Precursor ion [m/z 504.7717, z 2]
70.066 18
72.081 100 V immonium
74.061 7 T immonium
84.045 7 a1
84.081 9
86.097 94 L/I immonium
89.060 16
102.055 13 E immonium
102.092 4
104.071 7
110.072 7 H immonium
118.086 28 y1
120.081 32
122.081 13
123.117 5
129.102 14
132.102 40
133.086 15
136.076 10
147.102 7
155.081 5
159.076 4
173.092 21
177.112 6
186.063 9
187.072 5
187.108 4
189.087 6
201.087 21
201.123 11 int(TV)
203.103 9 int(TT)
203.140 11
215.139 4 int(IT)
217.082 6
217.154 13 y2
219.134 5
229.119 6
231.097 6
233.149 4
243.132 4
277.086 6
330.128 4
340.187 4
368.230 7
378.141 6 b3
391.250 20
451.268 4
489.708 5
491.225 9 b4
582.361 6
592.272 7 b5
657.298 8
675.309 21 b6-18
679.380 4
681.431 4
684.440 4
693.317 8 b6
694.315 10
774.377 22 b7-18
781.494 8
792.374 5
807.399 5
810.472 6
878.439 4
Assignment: [Gln->pyro-Glu]-QEHITTVVV (near certain)
Modifications: cyclisation to pyroglutamate on the N-terminus
Elemental formula: C45H73N11O15
Monoisotopic mass: 1007.5288 Da
Precursor error: +0.1 ppm
Bonds covered: 6 of 8
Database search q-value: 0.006
Source protein: AP-4 complex subunit beta-1 (AP4B1, Q9Y6B7)
Protein's organism: Homo sapiens
Order not fixed by the main ion series: Q1-H3

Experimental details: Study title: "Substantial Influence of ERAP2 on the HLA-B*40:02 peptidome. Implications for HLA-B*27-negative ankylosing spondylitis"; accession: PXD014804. Sample: Homo sapiens. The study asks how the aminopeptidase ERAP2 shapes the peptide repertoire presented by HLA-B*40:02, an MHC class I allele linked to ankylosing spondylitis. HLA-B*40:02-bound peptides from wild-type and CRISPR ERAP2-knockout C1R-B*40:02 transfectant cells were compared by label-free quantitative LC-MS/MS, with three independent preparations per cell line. The experiment did not involve protease digestion of the sample. These are HCD spectra acquired on Q Exactive.